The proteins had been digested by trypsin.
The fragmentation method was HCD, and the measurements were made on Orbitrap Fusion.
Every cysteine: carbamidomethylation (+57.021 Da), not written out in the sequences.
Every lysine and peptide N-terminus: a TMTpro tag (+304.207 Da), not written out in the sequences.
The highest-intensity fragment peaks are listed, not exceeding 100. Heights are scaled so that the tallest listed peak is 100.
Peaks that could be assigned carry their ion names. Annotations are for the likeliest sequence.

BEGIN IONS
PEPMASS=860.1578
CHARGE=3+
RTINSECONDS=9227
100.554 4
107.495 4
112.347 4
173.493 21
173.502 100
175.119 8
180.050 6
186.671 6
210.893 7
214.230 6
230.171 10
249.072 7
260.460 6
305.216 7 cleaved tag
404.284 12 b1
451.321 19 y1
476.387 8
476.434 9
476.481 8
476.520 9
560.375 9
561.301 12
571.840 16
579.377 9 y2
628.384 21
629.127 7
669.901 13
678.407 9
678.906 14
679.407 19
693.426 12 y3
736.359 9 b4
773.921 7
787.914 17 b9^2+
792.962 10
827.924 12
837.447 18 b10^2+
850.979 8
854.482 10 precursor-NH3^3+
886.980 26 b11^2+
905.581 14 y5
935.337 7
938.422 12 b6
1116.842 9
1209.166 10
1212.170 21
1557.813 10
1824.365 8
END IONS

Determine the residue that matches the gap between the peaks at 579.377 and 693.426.
The match is asparagine (N): gap 114.049, residue mass 114.043.

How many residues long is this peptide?
Residues: 15.

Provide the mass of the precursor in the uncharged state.
Subtract 1.00728 from the m/z and multiply the result by 3: 2577.452 Da.

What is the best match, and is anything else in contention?
VCGDSDKGFVVINQK (firm, 99%)